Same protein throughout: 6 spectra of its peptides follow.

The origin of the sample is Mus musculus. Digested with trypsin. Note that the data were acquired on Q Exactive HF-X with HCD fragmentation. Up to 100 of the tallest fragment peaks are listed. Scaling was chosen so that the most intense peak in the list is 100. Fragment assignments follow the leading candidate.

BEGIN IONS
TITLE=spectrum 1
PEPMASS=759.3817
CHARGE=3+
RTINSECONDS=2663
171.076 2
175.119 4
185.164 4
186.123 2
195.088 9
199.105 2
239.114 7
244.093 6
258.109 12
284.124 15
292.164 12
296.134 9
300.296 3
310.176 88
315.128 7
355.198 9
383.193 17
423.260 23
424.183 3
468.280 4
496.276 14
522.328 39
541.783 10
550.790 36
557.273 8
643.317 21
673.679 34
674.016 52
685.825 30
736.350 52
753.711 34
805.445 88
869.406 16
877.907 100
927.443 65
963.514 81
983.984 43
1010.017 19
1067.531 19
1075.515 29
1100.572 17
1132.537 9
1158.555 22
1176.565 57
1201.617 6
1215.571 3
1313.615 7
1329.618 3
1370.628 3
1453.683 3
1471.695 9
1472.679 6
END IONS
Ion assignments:
310.176	y2 +YK
423.260	y3 +L
522.328	y4 +V
805.445	y7 +PAD
963.514	y9 +GT
1100.572	y10 +H
550.790	y10(2+)
1201.617	y11 +T
1010.017	y19(2+)
673.679	y19(3+)
1067.531	y20(2+) +D
258.109	b3 +AAD
315.128	b4 +G
1075.515	b11
1176.565	b12 +T
1313.615	b13 +H
685.825	b14(2+) +G
1471.695	b15 +T
736.350	b15(2+)
877.907	b18(2+) +PAD
927.443	b19(2+) +V
983.984	b20(2+) +L
292.164	y2-18
541.783	y10-18(2+)
1158.555	b12-18
1453.683	b15-18
753.711	parent-17(3+)
195.088	HG internal
239.114	TH internal
244.093	ADG internal
284.124	PAD internal
296.134	THG internal
383.193	PADV internal
496.276	PADVL internal
674.016	y19(3+)+i
Proposed sequence: AADGPSYRGSITHGTPADVLYK
Reliability: very high, 99%

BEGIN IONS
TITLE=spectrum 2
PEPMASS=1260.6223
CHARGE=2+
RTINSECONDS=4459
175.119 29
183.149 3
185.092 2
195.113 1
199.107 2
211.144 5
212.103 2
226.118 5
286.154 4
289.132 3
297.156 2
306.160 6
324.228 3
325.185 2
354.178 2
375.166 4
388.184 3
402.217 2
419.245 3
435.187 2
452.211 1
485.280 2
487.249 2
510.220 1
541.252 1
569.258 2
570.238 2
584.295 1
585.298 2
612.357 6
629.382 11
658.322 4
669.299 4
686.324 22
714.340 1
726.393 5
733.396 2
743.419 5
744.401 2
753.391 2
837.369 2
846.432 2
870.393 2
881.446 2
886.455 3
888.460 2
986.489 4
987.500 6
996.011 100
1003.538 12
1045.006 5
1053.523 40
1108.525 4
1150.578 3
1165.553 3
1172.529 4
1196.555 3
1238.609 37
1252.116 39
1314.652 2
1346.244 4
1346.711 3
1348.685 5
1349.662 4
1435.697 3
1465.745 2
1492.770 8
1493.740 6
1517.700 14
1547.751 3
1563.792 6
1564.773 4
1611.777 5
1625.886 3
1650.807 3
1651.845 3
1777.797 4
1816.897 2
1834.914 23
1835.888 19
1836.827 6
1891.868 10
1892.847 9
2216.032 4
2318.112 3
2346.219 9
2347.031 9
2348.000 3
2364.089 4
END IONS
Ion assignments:
175.119	y1 +R
306.160	y2 +M
419.245	y3 +I
629.382	y5 +PL
743.419	y6 +N
1003.538	y8 +PY
1492.770	y13
1563.792	y14 +A
1834.914	y17 +PSS
996.011	y18(2+) +R
1053.523	y19(2+) +D
286.154	b2 +VW
686.324	b5 +EDR
1172.529	b11
1517.700	b14 +TPF
1777.797	b16 +PY
1891.868	b17 +N
289.132	y2-17
402.217	y3-17
612.357	y5-17
726.393	y6-17
1816.897	y17-18
987.500	y18-17(2+)
1045.006	y19-17(2+)
669.299	b5-17
1252.116	parent-17(2+)
183.149	PL-28 internal
185.092	PS internal
199.107	TP internal
211.144	PL internal
212.103	NP internal
324.228	PLI internal
325.185	NPL internal
375.166	PYN internal
585.298	PYNPL internal
Proposed sequence: VWEDRPSSAGSTPFPYNPLIMR
Reliability: very high, 99%

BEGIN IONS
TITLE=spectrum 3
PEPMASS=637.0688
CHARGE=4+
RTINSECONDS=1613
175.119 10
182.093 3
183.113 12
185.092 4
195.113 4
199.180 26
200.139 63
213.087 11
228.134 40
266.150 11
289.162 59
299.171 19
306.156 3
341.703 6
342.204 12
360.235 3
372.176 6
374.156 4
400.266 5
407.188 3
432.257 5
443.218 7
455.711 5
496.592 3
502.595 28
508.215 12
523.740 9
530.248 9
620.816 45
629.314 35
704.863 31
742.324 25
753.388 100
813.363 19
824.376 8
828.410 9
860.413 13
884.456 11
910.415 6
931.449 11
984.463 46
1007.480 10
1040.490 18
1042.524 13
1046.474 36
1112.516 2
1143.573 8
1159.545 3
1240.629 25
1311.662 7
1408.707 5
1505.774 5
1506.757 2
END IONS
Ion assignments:
432.257	y3 +REK
341.703	y5(2+) +LH
884.456	y7 +SD
1042.524	y9 +SA
1143.573	y10 +T
1240.629	y11 +P
620.816	y11(2+)
1311.662	y12 +A
1408.707	y13 +P
704.863	y13(2+)
1505.774	y14 +P
753.388	y14(2+)
502.595	y14(3+)
228.134	b2 +NL
299.171	b3 +A
828.410	b8
1040.490	b10 +PD
200.139	a2
185.092	SP internal
195.113	PP internal
213.087	PD internal
266.150	PPA internal
306.156	APH internal
372.176	PHH internal
443.218	APHH internal
530.248	PHHAS internal
Proposed sequence: NLAPHHASPDPPAPTSASDLHREK
Reliability: very high, 99%

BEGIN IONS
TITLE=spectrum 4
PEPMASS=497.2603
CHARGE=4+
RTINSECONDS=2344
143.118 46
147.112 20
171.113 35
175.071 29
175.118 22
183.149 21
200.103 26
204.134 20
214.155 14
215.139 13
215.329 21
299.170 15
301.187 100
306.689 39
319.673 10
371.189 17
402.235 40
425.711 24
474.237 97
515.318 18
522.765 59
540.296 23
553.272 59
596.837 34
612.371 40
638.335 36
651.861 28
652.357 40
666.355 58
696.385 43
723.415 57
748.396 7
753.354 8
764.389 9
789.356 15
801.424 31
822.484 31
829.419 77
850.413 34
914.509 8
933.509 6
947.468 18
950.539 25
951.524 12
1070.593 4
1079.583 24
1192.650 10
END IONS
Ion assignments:
175.118	y1 +R
638.335	y6
319.673	y6(2+)
850.413	y8 +PD
425.711	y8(2+)
947.468	y9 +P
474.237	y9(2+)
522.765	y10(2+) +P
553.272	b5
666.355	b6 +L
829.419	b7 +Y
801.424	a7
Proposed sequence: RPPSDLYLPPPDHGTPAR
Reliability: very high, 99%
Another precursor seems to contribute: VAQLEQVYIRGSK, charge 3, m/z 497.62; its peaks: y1 147.112, b2 171.113, b3 299.170, y6 723.415, y7 822.484, y8 950.539, y9 1079.583

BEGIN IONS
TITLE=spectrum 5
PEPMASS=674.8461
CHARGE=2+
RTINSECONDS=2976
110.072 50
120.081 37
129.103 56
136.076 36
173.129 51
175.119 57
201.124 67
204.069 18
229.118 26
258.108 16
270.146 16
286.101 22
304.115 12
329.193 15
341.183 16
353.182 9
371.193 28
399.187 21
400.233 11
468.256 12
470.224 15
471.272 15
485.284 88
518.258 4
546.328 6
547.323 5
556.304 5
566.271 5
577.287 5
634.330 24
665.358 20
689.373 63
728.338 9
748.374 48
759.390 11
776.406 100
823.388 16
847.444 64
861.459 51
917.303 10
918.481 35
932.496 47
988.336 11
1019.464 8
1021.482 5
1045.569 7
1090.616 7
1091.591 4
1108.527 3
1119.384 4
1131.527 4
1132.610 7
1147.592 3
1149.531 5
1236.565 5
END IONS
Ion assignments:
175.119	y1 +R
329.193	y3 +GP
400.233	y4 +A
471.272	y5 +A
634.330	y6 +Y
748.374	y7 +N
861.459	y8 +L
932.496	y9 +A
1045.569	y10 +L
1132.610	y11 +S
304.115	b3 +ESS
286.101	b3-18
399.187	b4-18
470.224	b5-18
136.076	Imm-Y
Proposed sequence: ESSLALNYAAGPR
Reliability: very high, 99%

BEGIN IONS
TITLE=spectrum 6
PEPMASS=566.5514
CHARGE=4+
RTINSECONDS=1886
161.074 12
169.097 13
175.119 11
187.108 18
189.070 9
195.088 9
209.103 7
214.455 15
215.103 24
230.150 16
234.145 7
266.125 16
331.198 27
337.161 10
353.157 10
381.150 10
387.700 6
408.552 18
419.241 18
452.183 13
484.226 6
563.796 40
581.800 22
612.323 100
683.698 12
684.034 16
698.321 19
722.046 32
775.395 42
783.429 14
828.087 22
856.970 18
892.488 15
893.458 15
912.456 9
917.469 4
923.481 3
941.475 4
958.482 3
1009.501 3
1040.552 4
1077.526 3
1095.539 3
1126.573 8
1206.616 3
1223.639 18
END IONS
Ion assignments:
234.145	y2 +SK
331.198	y3 +P
958.482	y9
1126.573	y11 +PA
563.796	y11(2+)
1223.639	y12 +P
612.323	y12(2+)
408.552	y12(3+)
783.429	y15(2+) +LTK
856.970	y16(2+) +F
892.488	y17(2+) +A
683.698	y20(3+) +AGH
722.046	y21(3+) +D
215.103	b2 +VD
698.321	b7
912.456	b9 +LT
1040.552	b10 +K
923.481	b18(2+)
941.475	y9-17
1206.616	y12-17
187.108	a2
169.097	PA internal
195.088	GH internal
209.103	HA internal
230.150	TK internal
266.125	AGH internal
337.161	AGHA internal
381.150	DAGH internal
684.034	y20(3+)+i
Proposed sequence: VDAGHAFLTKPPAREPASSPSK
Reliability: very high, 99%

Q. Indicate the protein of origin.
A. Nuclear receptor corepressor 2 (Ncor2, Q9WU42).